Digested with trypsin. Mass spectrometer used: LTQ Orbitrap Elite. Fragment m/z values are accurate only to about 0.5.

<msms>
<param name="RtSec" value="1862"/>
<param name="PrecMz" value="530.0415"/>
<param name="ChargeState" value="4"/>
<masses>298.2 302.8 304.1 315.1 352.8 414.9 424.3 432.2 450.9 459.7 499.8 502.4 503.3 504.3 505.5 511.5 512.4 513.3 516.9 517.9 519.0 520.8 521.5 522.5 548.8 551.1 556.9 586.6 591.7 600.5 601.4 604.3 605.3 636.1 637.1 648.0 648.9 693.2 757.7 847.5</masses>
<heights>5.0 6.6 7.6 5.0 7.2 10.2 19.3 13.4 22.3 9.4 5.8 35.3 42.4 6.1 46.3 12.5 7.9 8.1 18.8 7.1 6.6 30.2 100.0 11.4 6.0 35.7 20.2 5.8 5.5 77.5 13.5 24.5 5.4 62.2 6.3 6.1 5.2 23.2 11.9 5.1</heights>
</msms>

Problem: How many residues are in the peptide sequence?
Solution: 19 amino acid residues.

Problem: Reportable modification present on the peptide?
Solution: Negative.

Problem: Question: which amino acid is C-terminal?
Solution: Arginine (R)

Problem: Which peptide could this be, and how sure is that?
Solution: RLALLHGLEPVANETAQER, probability 99%

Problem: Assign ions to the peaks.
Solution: y5^2 = 302.8; y2 = 304.1; b6^2 = 352.8; y7^2 or b12^3 = 424.3; y3 = 432.2; y8^2 = 459.7; b9^2 = 502.4; y4 = 503.3; y4 M+1 = 504.3; b14^3 = 505.5; b10^2 = 551.1; b11^2 = 600.5; y5 = 604.3; y5 M+1 = 605.3; b12^2 = 636.1; b13^2 = 693.2; b14^2 = 757.7; y7 = 847.5

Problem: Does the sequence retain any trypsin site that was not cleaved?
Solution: 1 found, after R1.

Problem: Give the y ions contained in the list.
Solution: y2, y3, y4, y5, y7 and y8.

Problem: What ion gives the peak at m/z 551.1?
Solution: m/z 551.1: b10^2, the first 10 residues (RLALLHGLEP), charge 2+.